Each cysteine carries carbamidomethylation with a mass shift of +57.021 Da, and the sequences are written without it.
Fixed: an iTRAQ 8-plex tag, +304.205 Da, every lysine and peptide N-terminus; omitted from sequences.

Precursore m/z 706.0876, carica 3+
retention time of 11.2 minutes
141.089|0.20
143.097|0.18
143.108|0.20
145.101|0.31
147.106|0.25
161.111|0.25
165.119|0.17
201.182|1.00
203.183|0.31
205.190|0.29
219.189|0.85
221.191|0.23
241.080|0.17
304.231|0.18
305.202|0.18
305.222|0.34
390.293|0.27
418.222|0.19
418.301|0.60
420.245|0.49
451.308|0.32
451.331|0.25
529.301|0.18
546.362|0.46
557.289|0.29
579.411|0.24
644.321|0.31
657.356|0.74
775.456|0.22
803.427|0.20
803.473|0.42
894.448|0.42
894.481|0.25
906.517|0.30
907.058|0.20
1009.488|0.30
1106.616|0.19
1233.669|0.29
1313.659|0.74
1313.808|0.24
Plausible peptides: {"LQEQPAFDKK": "probable"}
Mods: only the fixed ones
Calculated monoisotopic mass: 2115.2456 Da
Matched intensity: 10%
Measured neutral mass: 2115.241 Da
Labelled peaks: 418.301: b1 | 546.362: b2 | 1313.808: y6

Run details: Species sampled: Arachis hypogaea. Recorded for this sample: run type: fraction series; material: shell; extract: high-pH reversed-phase peptide fraction; itraq channels: mixed treatment conditions. For digestion, trypsin was used. Instrument | TripleTOF 5600.